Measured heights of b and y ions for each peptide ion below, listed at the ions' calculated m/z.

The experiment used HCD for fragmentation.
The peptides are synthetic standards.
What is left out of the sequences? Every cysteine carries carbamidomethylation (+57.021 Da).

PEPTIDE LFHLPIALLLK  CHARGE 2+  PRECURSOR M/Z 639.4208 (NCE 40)
147.113 32 y1
260.197 20 y2
261.160 8 b2
373.281 13 y3
398.219 100 b3
486.365 6 y4
509.345 15 y9++
511.303 13 b4
557.402 9 y5
608.355 2 b5
721.440 2 b6
767.539 37 y7
792.477 8 b7
880.623 7 y8
905.561 5 b8
1017.682 3 y9

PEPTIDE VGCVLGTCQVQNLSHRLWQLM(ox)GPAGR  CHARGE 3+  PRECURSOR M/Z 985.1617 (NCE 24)
175.119 4 y1
317.128 38 b3
416.196 15 b4
529.280 21 b5
586.302 6 b6
687.349 4 b7
719.380 7 y12++
762.896 15 y13++
819.438 6 y14++
876.460 8 y15++
940.489 18 y16++
975.439 8 b9
990.023 15 y17++
1054.052 10 y18++
1134.068 25 y19++
1184.592 26 y20++
1213.102 100 y21++
1269.644 61 y22++
1319.179 15 y23++
1399.194 5 y24++

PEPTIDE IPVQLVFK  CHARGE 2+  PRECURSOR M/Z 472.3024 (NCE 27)
147.113 3 y1
211.144 4 b2
294.181 4 y2
310.213 1 b3
367.234 1 y6++
393.250 2 y3
415.760 100 y7++
438.271 4 b4
506.334 3 y4
551.355 1 b5
634.392 11 y5
650.424 1 b6
733.461 14 y6
797.492 1 b7
830.513 24 y7

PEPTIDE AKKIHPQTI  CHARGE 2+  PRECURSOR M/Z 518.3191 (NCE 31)
132.102 9 y1
200.139 31 b2
233.150 30 y2
328.234 11 b3
361.208 5 y3
402.248 26 b7++
441.318 18 b4
452.772 21 b8++
458.261 98 y4
482.801 13 y8++
578.377 100 b5
595.320 24 y5
708.404 16 y6
803.489 22 b7
836.499 82 y7
904.536 5 b8

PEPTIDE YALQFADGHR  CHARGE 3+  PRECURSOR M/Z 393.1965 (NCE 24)
156.593 3 y2++
175.119 15 y1
185.103 13 y3++
235.108 48 b2
242.617 8 y4++
278.135 8 y5++
312.178 5 y2
348.192 8 b3
351.670 16 y6++
369.199 55 y3
415.699 23 y7++
472.241 39 y8++
476.250 16 b4
484.226 67 y4
507.759 33 y9++
555.263 58 y5
623.319 9 b5
694.356 1 b6
702.332 100 y6
830.390 19 y7

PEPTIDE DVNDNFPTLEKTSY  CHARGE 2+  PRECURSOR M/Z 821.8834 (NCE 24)
182.081 7 y1
215.103 15 b2
269.113 15 y2
329.146 7 b3
370.161 5 y3
444.173 8 b4
469.745 1 y8++
498.256 30 y4
543.279 1 y9++
558.215 11 b5
627.298 19 y5
637.307 1 b11++
657.814 1 y11++
687.830 2 b12++
705.284 43 b6
714.836 9 y12++
731.346 3 b13++
740.383 8 y6
764.370 1 y13++
802.337 1 b7
841.430 5 y7
903.384 1 b8
938.483 100 y8
1016.468 4 b9
1085.551 16 y9
1145.511 5 b10
1199.594 7 y10
1273.606 1 b11
1314.621 8 y11
1374.654 6 b12
1428.664 8 y12
1461.686 2 b13

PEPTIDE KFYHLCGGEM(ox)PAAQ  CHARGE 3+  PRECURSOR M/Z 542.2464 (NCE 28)
147.076 50 y1
218.114 33 y2
386.203 5 y4
439.234 2 b3
482.229 4 b8++
546.750 33 b9++
576.293 3 b4
620.268 100 b10++
668.794 6 b11++
689.377 3 b5
704.313 17 b12++
739.831 5 b13++
849.408 2 b6
906.429 1 b7
963.451 1 b8
1092.493 6 b9
1239.529 6 b10

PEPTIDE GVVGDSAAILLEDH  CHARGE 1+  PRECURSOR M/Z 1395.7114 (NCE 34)
156.077 86 y1
271.104 69 y2
400.146 50 y3
513.230 79 y4
515.246 50 b6
626.314 100 y5
657.320 69 b8
739.398 62 y6
770.404 39 b9
810.436 26 y7
883.488 26 b10

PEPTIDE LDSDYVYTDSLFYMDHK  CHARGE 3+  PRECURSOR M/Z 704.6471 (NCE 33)
147.113 19 y1
229.118 100 b2
284.172 94 y2
316.150 17 b3
347.155 7 y5++
399.199 41 y3
420.689 11 y6++
431.177 17 b4
530.239 56 y4
578.261 9 y9++
594.241 12 b5
628.784 10 y10++
693.302 96 y5
693.309 96 b6
710.316 22 y11++
759.850 4 y12++
840.371 83 y6
841.382 34 y13++
953.455 25 y7
1040.487 39 y8
1155.514 42 y9
1256.562 56 y10
1419.625 59 y11
1419.631 59 b12

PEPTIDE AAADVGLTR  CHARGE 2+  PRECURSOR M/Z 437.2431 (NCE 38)
143.081 85 b2
175.119 43 y1
214.119 10 b3
273.174 1 y5++
276.167 11 y2
329.146 10 b4
389.251 9 y3
446.272 100 y4
545.341 98 y5
598.320 1 b7
660.367 51 y6
731.405 45 y7
802.442 7 y8